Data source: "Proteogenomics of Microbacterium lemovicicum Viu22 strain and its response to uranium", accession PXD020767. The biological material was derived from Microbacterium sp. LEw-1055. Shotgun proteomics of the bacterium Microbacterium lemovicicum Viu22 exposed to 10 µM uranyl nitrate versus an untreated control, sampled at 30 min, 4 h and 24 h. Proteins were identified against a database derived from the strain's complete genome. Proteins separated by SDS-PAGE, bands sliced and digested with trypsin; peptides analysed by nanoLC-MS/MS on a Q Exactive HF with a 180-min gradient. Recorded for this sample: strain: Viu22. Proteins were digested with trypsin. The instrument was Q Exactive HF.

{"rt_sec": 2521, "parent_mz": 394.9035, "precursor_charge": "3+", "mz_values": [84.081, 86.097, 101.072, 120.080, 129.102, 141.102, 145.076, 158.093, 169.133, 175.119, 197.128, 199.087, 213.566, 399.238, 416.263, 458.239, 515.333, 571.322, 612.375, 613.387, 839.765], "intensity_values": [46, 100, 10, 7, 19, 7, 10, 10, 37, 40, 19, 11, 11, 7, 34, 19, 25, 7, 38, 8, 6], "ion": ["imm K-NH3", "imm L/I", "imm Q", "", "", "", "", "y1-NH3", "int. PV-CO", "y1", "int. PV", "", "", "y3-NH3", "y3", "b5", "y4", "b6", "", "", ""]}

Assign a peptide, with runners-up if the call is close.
{"KGQSGLPVQLR": "very high, 99%"}

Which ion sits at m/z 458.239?
The ion observed at m/z 458.239 is b5. It represents the first 5 residues (KGQSG), charge 1+.

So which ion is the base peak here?
The signal at m/z 86.097 corresponds to imm L/I, namely the immonium ion of leucine or isoleucine.

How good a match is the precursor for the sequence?
By calculation the m/z is 394.9033, which means an error of +0.5 ppm.

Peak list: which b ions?
b5 and b6.